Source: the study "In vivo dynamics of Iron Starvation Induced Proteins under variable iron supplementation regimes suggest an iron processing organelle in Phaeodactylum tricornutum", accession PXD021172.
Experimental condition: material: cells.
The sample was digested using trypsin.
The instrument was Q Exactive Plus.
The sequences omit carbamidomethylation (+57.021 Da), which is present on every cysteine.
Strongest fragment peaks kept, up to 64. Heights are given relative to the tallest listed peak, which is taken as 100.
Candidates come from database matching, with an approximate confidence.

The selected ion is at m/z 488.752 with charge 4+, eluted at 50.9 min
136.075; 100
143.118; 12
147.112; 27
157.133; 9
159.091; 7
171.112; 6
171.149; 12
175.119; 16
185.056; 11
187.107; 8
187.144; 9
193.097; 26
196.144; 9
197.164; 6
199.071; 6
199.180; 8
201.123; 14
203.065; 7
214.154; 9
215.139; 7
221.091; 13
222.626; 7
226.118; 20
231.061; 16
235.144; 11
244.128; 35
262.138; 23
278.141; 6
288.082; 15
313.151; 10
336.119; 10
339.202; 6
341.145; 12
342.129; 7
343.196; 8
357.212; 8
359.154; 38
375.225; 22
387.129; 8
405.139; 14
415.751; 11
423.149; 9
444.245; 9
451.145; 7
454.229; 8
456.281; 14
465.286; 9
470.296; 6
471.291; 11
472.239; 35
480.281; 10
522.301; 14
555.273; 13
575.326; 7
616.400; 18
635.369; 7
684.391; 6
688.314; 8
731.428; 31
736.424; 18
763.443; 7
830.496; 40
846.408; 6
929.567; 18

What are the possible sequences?
* KDDLTDDGYVVDKILDK, probability 0.99

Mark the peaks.
147.11 = y1 | 262.14 = y2 | 375.23 = y3 | 616.40 = y5 | 731.43 = y6 | 830.50 = y7 | 415.75 = y7++ | 929.57 = y8 | 465.29 = y8++ | 575.33 = y10++ | 244.13 = b2 | 359.15 = b3 | 472.24 = b4 | 688.31 = b6 | 357.21 = y3-H2O | 470.30 = y4-H2O | 456.28 = y8-H2O++ | 226.12 = b2-H2O | 341.15 = b3-H2O | 342.13 = b3-NH3 | 454.23 = b4-H2O | 555.27 = b5-H2O | 278.14 = b5-H2O++ | 444.25 = a4 | 187.14 = internal LT-CO | 193.10 = internal GY-CO | 203.07 = internal DD-CO | 215.14 = internal LT | 221.09 = internal GY | 231.06 = internal DD | 288.08 = internal DDG | 336.12 = internal DGY | 343.20 = internal VDK | 451.15 = internal DDGY | 136.08 = immonium Y